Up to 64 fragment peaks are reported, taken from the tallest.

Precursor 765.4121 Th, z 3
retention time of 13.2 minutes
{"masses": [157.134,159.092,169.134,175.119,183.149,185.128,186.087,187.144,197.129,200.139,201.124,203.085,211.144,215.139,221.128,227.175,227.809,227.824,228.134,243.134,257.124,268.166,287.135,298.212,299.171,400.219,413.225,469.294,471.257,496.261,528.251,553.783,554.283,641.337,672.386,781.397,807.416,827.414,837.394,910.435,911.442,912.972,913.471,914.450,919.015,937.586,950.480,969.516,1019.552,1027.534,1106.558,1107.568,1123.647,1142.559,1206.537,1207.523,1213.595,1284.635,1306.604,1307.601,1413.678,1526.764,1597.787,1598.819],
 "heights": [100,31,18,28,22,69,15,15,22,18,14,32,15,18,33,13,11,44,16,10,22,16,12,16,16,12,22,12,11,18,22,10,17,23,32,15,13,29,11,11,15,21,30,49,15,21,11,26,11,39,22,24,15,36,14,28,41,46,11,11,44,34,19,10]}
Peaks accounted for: 157.13 is a_2, 159.09 is Imm-W, 175.12 is y_1, 185.13 is b_2, 186.09 is internal AN, 187.14 is internal LT-CO, 197.13 is internal LT-H2O, 200.14 is internal NL-CO, 201.12 is internal LS, 215.14 is internal LT, 227.18 is internal IL, 228.13 is internal NL, 243.13 is internal LE, 287.14 is internal TAN, 298.21 is b_3, 299.17 is internal ANL, 400.22 is internal LTAN, 413.23 is y_3, 528.25 is y_4, 641.34 is y_5, 827.41 is y_6, 912.97 is y_16++, 913.47 is y_16++ iso1, 914.45 is y_7, 1027.53 is y_8, 1142.56 is y_9, 1213.60 is y_10, 1284.64 is y_11, 1413.68 is y_12, 1526.76 is y_13, 1597.79 is y_14
Top candidate: AILTANLALEAADLSWLDTHR, probability 99%
Molecular formula: C102H164N28O32
Precursor error: +3.4 ppm
Share of listed intensity explained: 60%

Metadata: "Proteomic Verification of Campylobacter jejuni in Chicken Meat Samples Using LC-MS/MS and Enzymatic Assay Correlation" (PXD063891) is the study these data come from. The sample: material: bacterial colonies isolated from retail chicken meat; medium: selective agar, microaerobic, 37 °C; extract: whole-cell lysate, in-gel trypsin digest. The proteins had been digested by trypsin. Run on Orbitrap Exploris 240.